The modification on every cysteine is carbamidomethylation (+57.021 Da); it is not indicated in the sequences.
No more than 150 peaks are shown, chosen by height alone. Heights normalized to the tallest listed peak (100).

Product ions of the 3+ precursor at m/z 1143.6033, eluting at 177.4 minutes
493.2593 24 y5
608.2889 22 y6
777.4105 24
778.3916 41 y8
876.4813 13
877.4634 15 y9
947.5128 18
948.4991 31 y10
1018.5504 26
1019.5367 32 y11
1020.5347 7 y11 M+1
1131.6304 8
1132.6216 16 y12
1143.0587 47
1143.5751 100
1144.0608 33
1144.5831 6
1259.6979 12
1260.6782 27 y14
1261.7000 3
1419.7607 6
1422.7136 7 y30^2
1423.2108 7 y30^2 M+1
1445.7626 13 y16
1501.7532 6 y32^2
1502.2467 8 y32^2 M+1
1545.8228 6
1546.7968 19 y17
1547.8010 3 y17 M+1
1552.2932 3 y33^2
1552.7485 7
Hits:
- LVLTSANGQDIKLDNGSGVTGQGALAAVGLN[+0.9840]SGTTK | probable, 85%
PTMs: deamidation on N31; Formula: C144H246N42O54; Theoretical neutral mass: 3427.7795 Da; Matched intensity: 48%; Backbone bonds with an ion: 13 of 35; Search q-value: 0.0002; Protein's organism: Pseudomonas putida; Stretches of unproven order: L1-L3, S5-A6, N7-V19, G21-Q22, G23-A24, G29-L30, S32-K36

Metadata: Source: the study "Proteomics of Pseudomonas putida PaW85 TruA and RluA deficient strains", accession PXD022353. The sample originates from Pseudomonas putida KT2440. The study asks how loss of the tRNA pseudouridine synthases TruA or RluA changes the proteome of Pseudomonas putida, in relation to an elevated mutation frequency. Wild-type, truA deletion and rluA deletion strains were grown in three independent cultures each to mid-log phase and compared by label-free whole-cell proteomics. Sample details: strain: PaW85 (KT2440 isogenic); material: whole cells; genotype: truA deletion; medium: M9 glucose + casamino acids; time: mid-log phase. The digesting enzyme was trypsin. Instrument used: LTQ Orbitrap XL.